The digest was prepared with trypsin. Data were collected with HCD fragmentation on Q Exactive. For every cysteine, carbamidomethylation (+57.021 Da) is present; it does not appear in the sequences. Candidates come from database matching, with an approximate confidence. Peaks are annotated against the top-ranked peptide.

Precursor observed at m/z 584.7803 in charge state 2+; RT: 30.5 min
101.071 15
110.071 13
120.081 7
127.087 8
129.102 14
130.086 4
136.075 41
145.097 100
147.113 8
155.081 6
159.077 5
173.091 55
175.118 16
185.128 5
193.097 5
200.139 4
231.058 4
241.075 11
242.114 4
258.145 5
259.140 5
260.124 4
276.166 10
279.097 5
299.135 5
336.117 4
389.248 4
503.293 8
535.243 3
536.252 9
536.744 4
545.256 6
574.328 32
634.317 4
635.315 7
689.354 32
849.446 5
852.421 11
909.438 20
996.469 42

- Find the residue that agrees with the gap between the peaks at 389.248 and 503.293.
  Subtraction gives 114.045, which matches the residue mass of asparagine (N) (114.043).

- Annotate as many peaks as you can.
  y1	175.12
y2	276.17
y3	389.25
y4	503.29
y5	574.33
y6	689.35
y7	852.42
y8	909.44
y9	996.47
b2	173.09
b3	260.12
y2-17	259.14
b2-18	155.08
b3-18	242.11
b4-18	299.14
a2	145.10
internal AS	159.08
internal YD	279.10
internal GYD	336.12
imm Y	136.08

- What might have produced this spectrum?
  1. TASGYDANITR | 0.99

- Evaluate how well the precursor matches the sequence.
  The computed m/z is 584.7833; the error is therefore -5.1 ppm.

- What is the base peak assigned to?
  Assignment for m/z 145.097: a2, i.e. the first 2 residues (TA), charge 1+, minus CO.

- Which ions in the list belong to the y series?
  y1, y2, y3, y4, y5, y6, y7, y8 and y9.